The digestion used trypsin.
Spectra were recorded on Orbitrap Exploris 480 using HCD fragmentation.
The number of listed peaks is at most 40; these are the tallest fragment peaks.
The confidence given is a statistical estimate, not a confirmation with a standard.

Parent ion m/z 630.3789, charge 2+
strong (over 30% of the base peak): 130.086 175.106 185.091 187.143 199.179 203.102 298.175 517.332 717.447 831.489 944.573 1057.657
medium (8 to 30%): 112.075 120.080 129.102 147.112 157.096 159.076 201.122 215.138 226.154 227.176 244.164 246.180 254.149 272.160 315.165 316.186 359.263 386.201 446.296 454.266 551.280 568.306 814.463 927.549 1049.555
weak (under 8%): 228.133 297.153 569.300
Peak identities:
  129.102 y1-H2O
  130.086 y1-NH3
  147.112 y1
  159.076 int AS
  175.106 a2
  185.091 b2-H2O
  187.143 int TL-CO
  199.179 int LL-CO
  201.122 int SL
  203.102 b2
  215.138 int TL
  227.176 int LL
  228.133 int LN
  246.180 y2
  254.149 int SLA-H2O
  272.160 int SLA
  297.153 int LNS-H2O
  298.175 b3-H2O
  315.165 int LNS
  316.186 b3
  359.263 y3
  386.201 int NSLA
  446.296 y4
  517.332 y5
  717.447 y7
  814.463 b8
  831.489 y8
  927.549 y9-NH3
  944.573 y9
  1057.657 y10
Putative peptide: TTLLNSLASLVK
Chance of being right: 99%
Other contenders: none
PTMs: none | Theoretical neutral mass: 1258.7497 Da | Precursor mass error: -5.1 ppm | Explained intensity: 89% | Bond coverage: 9 of 11 | Order not fixed by the main ion series: S6-L7